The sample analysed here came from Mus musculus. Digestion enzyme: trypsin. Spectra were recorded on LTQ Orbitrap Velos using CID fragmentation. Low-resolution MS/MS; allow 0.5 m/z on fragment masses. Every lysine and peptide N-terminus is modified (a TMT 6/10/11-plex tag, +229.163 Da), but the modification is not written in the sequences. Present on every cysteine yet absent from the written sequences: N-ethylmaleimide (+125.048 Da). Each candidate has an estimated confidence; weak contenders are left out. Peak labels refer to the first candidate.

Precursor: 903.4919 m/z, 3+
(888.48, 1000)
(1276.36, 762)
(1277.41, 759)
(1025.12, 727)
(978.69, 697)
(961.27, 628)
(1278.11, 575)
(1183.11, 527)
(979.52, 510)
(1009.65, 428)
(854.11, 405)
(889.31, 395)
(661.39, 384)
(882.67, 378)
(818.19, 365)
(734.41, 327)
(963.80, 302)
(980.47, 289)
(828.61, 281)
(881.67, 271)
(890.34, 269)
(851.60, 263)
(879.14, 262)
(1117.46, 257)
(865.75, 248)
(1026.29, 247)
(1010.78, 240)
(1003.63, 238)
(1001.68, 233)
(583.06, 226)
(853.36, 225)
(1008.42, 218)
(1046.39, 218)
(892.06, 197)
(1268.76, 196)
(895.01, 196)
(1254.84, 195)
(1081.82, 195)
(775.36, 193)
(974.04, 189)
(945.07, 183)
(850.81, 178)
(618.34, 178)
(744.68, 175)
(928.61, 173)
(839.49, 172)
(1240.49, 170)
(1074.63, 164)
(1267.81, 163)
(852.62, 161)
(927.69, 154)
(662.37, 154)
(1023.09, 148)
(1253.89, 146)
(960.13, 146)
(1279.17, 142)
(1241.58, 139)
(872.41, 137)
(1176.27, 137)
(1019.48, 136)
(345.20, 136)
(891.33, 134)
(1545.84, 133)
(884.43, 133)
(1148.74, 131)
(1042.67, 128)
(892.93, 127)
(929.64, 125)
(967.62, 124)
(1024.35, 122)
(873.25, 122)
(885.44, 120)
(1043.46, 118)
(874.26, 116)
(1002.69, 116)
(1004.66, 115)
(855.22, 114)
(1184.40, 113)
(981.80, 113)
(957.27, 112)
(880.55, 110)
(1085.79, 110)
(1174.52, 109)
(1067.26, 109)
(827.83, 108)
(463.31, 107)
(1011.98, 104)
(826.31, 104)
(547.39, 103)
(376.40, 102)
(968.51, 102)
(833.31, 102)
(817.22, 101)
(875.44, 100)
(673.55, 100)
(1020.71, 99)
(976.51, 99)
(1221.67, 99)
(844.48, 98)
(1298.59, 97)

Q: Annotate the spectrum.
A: 463.31 y2 +SK; 661.39 y4 +PT; 775.36 y5 +N; 1003.63 y7 +LS[Formyl]; 1074.63 y8 +A; 1221.67 y9 +F; 850.81 y13++; 1081.82 y17++; 1183.11 y19++ +MA; 345.20 b1 +D; 618.34 b4 +MAA; 1008.42 b7 +FNE; 818.19 b12++; 853.36 b13++ +A; 967.62 b15++ +LS[Formyl]; 1024.35 b16++ +N; 872.41 y6-H2O; 662.37 y4 isotope; 1004.66 y7 isotope

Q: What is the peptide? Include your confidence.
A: DMAAFNERPIIFALS[Formyl]NPTSK (prob. 90%)